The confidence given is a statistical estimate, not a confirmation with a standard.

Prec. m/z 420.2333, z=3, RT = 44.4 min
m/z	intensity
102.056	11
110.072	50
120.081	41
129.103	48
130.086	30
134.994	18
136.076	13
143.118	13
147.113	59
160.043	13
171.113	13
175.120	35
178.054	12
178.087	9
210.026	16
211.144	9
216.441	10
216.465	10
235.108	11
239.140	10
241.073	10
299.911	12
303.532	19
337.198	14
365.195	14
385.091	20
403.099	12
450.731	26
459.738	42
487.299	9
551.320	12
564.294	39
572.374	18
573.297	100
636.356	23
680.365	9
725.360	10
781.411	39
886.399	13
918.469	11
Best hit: LGGLHTEFGSLK
How sure: almost certain
PTMs: none; Formula: C57H91N15O17; Theoretical neutral mass: 1257.6717 Da; Explained intensity: 63%; Backbone bonds with an ion: 7 of 11; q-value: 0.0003; Source protein: DNA replication initiation control protein YabA (KB449_31180, A0ABT6TUJ1); Stretches of unproven order: G3-L4, F8-L11
Peak annotations: 102.056: imm E, 110.072: imm H, 120.081: imm F, 129.103: y1-H2O, 130.086: y1-NH3, 143.118: a2, 147.113: y1, 171.113: b2, 365.195: int. GGLH, 450.731: y8-H2O++, 459.738: y8++, 551.320: y5, 564.294: y11-H2O++, 573.297: y11++, 680.365: y6, 781.411: y7, 918.469: y8

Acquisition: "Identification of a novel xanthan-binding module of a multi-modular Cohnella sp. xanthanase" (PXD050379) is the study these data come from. Sample species: Cohnella sp. Sample conditions: strain: 56 VKM B-36720; genome: JAZDQE000000000; material: culture supernatant (secretome); extract: in-gel tryptic digest. enzyme=trypsin. The peptide ions were fragmented by HCD; the mass spectrometer was Q Exactive HF.